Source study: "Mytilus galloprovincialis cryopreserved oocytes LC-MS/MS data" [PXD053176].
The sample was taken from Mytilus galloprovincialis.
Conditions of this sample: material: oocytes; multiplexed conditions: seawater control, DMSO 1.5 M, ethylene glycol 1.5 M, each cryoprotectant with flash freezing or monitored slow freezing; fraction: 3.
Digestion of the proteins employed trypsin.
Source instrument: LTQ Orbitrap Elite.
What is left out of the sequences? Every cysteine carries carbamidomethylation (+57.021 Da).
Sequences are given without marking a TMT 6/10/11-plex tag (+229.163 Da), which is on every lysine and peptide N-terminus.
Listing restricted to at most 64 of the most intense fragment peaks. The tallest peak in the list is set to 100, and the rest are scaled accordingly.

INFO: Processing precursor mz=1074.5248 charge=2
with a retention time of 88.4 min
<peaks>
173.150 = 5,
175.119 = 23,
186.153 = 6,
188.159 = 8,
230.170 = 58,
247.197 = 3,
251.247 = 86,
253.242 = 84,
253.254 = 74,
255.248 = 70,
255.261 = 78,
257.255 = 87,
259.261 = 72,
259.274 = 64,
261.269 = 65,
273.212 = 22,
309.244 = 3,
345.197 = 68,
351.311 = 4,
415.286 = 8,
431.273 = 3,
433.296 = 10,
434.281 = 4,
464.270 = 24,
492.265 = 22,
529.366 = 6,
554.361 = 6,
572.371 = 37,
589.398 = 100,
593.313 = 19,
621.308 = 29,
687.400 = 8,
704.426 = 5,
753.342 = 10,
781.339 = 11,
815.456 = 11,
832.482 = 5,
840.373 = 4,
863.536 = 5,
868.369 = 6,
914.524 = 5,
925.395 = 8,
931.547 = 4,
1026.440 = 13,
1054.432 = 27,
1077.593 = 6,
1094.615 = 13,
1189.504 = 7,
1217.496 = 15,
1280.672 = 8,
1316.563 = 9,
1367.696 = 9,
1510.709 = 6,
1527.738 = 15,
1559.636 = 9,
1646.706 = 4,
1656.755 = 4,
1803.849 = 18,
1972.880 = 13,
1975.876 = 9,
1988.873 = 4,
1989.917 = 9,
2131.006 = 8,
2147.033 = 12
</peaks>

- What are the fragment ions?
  [(175.119, "y1"), (589.398, "y3"), (704.426, "y4"), (832.482, "y5"), (931.547, "y6"), (1094.615, "y7"), (1280.672, "y9"), (1527.738, "y11"), (1803.849, "y13"), (345.197, "b1"), (492.265, "b2"), (621.308, "b3"), (781.339, "b4"), (868.369, "b5"), (925.395, "b6"), (1054.432, "b7"), (1217.496, "b8"), (1316.563, "b9"), (1559.636, "b11"), (572.371, "y3-17"), (687.400, "y4-17"), (815.456, "y5-17"), (914.524, "y6-17"), (1077.593, "y7-17"), (1510.709, "y11-17"), (464.270, "a2"), (593.313, "a3"), (753.342, "a4"), (840.373, "a5"), (1026.440, "a7"), (1189.504, "a8"), (230.170, "whole tag")]

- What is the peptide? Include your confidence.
  DFECSGEYVQDGKR
Reliability: 0.99